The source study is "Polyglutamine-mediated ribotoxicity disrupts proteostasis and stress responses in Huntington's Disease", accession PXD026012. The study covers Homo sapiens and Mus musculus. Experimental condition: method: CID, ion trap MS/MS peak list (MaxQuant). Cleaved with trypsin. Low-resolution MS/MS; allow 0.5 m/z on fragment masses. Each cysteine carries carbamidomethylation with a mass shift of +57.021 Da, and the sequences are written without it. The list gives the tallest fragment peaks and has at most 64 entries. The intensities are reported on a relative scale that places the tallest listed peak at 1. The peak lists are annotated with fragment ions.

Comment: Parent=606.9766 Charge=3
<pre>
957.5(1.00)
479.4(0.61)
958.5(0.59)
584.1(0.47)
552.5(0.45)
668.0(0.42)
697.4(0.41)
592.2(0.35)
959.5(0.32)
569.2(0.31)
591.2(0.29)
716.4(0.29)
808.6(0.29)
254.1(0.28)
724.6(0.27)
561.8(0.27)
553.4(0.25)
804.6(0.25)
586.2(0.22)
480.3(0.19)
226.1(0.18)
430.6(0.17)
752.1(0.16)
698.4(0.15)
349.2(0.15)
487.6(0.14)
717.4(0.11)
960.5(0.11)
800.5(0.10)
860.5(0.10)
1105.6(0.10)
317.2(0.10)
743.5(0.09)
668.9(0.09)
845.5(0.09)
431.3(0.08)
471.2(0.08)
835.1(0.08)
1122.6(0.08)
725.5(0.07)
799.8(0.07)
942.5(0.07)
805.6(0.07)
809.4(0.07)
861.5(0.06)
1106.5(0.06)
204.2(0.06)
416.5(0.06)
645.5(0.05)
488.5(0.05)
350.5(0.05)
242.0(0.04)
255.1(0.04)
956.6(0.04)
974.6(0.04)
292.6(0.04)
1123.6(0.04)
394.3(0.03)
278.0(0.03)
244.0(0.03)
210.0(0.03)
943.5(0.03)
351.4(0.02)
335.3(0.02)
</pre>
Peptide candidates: none found
Precursor neutral mass: 1817.908 Da